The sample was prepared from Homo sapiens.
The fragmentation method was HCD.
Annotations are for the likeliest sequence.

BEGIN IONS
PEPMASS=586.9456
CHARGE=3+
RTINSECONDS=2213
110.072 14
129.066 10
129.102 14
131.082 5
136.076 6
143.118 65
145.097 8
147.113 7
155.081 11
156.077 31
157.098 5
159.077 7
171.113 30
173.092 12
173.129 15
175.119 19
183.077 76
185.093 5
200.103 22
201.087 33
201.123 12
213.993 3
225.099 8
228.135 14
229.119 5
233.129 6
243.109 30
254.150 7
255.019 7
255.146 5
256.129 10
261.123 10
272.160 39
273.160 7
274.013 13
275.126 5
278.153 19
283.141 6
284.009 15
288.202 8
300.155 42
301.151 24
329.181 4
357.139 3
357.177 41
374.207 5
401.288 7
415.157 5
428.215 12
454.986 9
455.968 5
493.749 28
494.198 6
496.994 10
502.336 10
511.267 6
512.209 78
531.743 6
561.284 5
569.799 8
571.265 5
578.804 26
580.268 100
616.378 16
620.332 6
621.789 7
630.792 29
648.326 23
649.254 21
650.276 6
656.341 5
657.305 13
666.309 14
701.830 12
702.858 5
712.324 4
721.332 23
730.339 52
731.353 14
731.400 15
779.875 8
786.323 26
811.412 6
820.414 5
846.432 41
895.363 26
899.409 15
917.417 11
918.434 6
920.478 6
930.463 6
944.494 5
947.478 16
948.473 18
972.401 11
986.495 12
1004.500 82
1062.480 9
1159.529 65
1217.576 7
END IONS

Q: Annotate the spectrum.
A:
156.077 → y1
243.109 → y2
415.157 → y4
512.209 → y5
786.323 → y7
899.409 → y8
1062.480 → y9
531.743 → y9^2
1159.529 → y10
580.268 → y10^2
630.792 → y11^2
666.309 → y12^2
701.830 → y13^2
730.339 → y14^2
779.875 → y15^2
201.087 → b2
300.155 → b3
357.177 → b4
428.215 → b5
225.099 → y2-H2O
494.198 → y5-H2O
571.265 → y10-H2O^2
621.789 → y11-H2O^2
657.305 → y12-H2O^2
721.332 → y14-H2O^2
183.077 → b2-H2O
173.092 → a2
272.160 → a3
329.181 → a4
129.066 → int GA
129.102 → int VG-CO
143.118 → int AV-CO
155.081 → int PG
157.098 → int VG
171.113 → int AV
200.103 → int GAA
228.135 → int AVG
233.129 → int PY-CO
261.123 → int PY
275.126 → int HH
301.151 → int GAAT
357.139 → int PGDS
374.207 → int PYL
511.267 → int PYLH
648.326 → int PYLHH
110.072 → imm. H
136.076 → imm. Y

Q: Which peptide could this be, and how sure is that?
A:
1. [Acetyl]-SAVGAATPYLHHPGDSH | very strong, 99%